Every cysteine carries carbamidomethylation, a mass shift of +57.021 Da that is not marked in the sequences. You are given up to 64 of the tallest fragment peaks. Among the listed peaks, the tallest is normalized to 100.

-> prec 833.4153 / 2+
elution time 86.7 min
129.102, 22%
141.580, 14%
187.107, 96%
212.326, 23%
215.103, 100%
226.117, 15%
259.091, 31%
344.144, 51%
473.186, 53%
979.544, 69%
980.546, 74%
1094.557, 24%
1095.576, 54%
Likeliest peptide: DVEEVDPSSTLALYK
Assignment confidence: 0.90
Modifications: none; Calculated mass: 1664.8145 Da; Precursor error: +0.9 ppm; Share of listed intensity explained: 83%; Bond coverage: 5 of 14; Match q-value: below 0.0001; Neutral mass: 1664.816 Da; Order not fixed by the main ion series: D1-V2, P7-K15
Matched peaks: y9 at 979.544, y10 at 1094.557, b2 at 215.103, b3 at 344.144, b4 at 473.186, y1-18 at 129.102, a2 at 187.107, int EE at 259.091, y9+i at 980.546

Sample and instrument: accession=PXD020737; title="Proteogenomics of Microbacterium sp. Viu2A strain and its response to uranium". Sample source (organism): Microbacterium sp. enzyme=trypsin. Spectra were acquired on Q Exactive HF.